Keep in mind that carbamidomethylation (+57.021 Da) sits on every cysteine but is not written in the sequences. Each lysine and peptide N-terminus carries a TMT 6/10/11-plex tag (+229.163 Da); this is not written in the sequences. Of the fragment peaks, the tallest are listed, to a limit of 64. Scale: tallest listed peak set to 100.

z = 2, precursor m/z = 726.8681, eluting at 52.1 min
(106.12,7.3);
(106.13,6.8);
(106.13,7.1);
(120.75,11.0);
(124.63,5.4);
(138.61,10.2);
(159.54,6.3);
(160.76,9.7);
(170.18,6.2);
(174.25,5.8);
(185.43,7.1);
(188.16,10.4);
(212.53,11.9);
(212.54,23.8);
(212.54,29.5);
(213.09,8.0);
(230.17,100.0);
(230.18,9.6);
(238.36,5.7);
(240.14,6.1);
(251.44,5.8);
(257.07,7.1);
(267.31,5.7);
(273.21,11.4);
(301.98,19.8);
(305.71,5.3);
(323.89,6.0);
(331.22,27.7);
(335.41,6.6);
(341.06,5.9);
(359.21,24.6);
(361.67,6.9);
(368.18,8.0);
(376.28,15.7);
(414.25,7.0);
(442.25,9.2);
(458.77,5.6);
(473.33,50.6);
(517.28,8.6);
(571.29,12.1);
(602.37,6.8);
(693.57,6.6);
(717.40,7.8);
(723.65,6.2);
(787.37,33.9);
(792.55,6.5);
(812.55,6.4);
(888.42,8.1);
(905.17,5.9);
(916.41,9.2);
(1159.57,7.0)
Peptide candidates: {"EM[Oxidation]ETDEPK": "99%"}
Formula: C55[13C]8H103N11[15N]2O23S
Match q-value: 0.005
Taxon: Drosophila melanogaster
Precursor neutral mass: 1451.722 Da
Assignments: tag ion 230.17, y2+ 473.33, b5-CH4SO+ 787.37, a1+ 331.22, b1+ 359.21, y1+ 376.28, b3-CH4SO+ 571.29, b2-CH4SO+ 442.25, b6-CH4SO+ 916.41, y4+ 717.40, y3+ 602.37

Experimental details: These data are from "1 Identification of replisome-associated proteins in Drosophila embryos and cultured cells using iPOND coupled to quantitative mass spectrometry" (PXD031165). The sample derives from Drosophila melanogaster. Sample details: material: whole embryos; time: 3-5 h after egg laying (post-MZT); extract: iPOND streptavidin pull-down of EdU-labelled nascent chromatin; multiplexed conditions: EdU pulse and thymidine chase replicates. Proteins were cut into peptides with trypsin. MS2 fragmentation method: HCD.